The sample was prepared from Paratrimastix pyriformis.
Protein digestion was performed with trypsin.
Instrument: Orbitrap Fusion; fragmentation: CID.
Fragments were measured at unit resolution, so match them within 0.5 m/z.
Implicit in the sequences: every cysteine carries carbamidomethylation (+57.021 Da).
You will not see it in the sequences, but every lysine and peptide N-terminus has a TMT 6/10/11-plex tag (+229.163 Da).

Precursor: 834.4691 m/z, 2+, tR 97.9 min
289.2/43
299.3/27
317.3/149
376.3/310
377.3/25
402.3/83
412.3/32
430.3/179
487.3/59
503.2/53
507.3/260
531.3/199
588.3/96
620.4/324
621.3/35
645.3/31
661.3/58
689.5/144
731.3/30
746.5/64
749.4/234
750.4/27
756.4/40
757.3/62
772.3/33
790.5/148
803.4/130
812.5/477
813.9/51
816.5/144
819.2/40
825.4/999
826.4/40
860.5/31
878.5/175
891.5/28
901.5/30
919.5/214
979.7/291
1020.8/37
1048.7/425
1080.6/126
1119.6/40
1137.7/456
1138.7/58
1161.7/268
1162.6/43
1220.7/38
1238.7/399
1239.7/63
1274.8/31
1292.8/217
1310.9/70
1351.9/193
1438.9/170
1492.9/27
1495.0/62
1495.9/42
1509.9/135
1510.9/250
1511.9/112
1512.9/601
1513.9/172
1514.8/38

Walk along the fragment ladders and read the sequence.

Given a precursor m/z of 834.4691 and a charge of 2+, the neutral mass equals 1666.924 Da.

y series | from C-terminus | start H2O + H+ (19.018):
y1 376.3: +357.3 = K(+229.16)
y2 507.3: +131.0 = M
y3 620.4: +113.1 = L/I
y4 749.4: +129.0 = E
y5 878.5: +129.1 = E
y6 979.7: +101.2 = T
y7 1080.6: +100.9 = T
y8 1137.7: +57.1 = G
y9 1238.7: +101.0 = T
y10 1351.9: +113.2 = L/I
MH+ exceeds the last y ion by 316.0, corresponding to S with the terminal +229.16

Stepping through the b ions from the N-terminus, beginning from a proton (1.007):
b1 317.3: +316.3 = S with the terminal +229.16
b2 430.3: +113.0 = L/I
b3 531.3: +101.0 = T
b4 588.3: +57.0 = G
b5 689.5: +101.2 = T
b6 790.5: +101.0 = T
b7 919.5: +129.0 = E
b8 1048.7: +129.2 = E
b9 1161.7: +113.0 = L/I
b10 1292.8: +131.1 = M
The gap from the last b ion to the whole peptide (MH+, less water) is 357.1, which corresponds to K(+229.16)

The spectrum is assigned to SLTGTTEELMK, calculated mass 1666.922 Da. The steps do not tell L from I, so the letters chosen there are not shown by the ladders.

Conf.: confident, 99%
Peaks accounted for:
| m/z | ion |
|---|---|
| 289.2 | a1+ |
| 317.3 | b1+ |
| 376.3 | y1+ |
| 377.3 | y1+ 13C |
| 402.3 | a2+ |
| 412.3 | b2-H2O+ |
| 430.3 | b2+ |
| 507.3 | y2+ |
| 531.3 | b3+ |
| 588.3 | b4+ |
| 620.4 | y3+ |
| 621.3 | y3+ 13C |
| 689.5 | b5+ |
| 749.4 | y4+ |
| 750.4 | y4+ 13C |
| 790.5 | b6+ |
| 825.4 | precursor-H2O++ |
| 860.5 | y5-H2O+ |
| 878.5 | y5+ |
| 891.5 | a7+ |
| 901.5 | b7-H2O+ |
| 919.5 | b7+ |
| 979.7 | y6+ |
| 1048.7 | b8+ |
| 1080.6 | y7+ |
| 1119.6 | y8-H2O+ |
| 1137.7 | y8+ |
| 1138.7 | y8+ 13C |
| 1161.7 | b9+ |
| 1162.6 | b9+ 13C |
| 1220.7 | y9-H2O+ |
| 1238.7 | y9+ |
| 1239.7 | y9+ 13C |
| 1274.8 | b10-H2O+ |
| 1292.8 | b10+ |
| 1351.9 | y10+ |